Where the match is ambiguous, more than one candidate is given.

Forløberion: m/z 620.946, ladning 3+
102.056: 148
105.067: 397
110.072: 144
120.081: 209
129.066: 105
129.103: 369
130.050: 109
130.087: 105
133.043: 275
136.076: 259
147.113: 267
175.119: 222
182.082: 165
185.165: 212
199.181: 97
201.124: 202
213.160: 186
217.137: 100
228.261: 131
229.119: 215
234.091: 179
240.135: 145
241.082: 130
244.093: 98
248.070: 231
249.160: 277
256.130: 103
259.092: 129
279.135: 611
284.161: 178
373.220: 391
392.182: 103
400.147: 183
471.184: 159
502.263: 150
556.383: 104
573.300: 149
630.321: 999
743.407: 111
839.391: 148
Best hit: SC[Propionamide]STHLEEC[Carbamidomethyl]LGAEPTR
How sure: 35%
Precursor neutral mass: 1859.816 Da
Explained peaks: y_1 (175.119); y_3 (373.220); y_4 (502.263); y_5 (573.300); y_6 (630.321); y_7 (743.407); a_2 (234.091); E immonium (102.056); H immonium (110.072); C(cam) immonium (133.043)

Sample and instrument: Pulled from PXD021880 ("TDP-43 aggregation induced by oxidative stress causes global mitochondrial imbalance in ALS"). organism=Mus musculus. Digestion protease: trypsin. Instrument for these spectra: Q Exactive HF. Multiply charged fragments may be listed at their singly charged m/z, since the data were charge-deconvoluted.